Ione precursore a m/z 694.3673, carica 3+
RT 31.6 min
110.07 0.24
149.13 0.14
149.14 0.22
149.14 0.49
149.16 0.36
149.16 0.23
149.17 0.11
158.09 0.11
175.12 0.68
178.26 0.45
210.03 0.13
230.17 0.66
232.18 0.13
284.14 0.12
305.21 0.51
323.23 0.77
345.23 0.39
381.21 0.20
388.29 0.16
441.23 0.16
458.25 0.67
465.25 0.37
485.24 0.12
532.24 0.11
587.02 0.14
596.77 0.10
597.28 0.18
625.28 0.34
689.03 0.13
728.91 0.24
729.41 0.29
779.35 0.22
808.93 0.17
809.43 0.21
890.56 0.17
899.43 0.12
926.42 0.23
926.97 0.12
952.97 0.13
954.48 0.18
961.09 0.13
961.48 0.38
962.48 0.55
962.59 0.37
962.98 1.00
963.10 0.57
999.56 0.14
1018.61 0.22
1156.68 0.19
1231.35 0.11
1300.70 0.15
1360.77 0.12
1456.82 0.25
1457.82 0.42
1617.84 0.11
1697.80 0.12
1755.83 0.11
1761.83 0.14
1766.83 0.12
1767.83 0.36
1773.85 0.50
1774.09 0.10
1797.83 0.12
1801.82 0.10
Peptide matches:
* [+304.2071]-C[+57.0215]C[+57.0215]PGFHQK[+304.2071]PWR (firm, 99%)
Mods: a TMTpro tag on the N-terminus, carbamidomethylation on C1, carbamidomethylation on C2 and a TMTpro tag on K8; Elemental formula: C81[13C]14H143N23[15N]4O21S2; Monoisotopic mass: 2080.0744 Da; Error: +2.7 ppm; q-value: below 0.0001; Protein match: Laminin subunit alpha-2 (Lama2, Q60675); Position in protein: 317-327; Taxon: Mus musculus; Order not fixed by the main ion series: P3-G4, P9-W10
Assignments: 175.12 y1, 458.25 y3, 305.21 intact tag, 1457.82 y9 iso1, 465.25 b1, 625.28 b2, 729.41 y9^2+ iso1, 1456.82 y9, 728.91 y9^2+, 110.07 imm H, 926.42 b5, 1018.61 y5, 779.35 b4, 809.43 y10^2+ iso1, 597.28 a2, 808.93 y10^2+, 890.56 y4, 441.23 y3-NH3, 532.24 b6^2+, 158.09 y1-NH3

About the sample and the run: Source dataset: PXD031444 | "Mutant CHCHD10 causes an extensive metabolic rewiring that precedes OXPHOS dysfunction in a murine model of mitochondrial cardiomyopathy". The sample under study is from Mus musculus. Protease: trypsin. The fragmentation method was HCD, and the measurements were made on Orbitrap Fusion Lumos.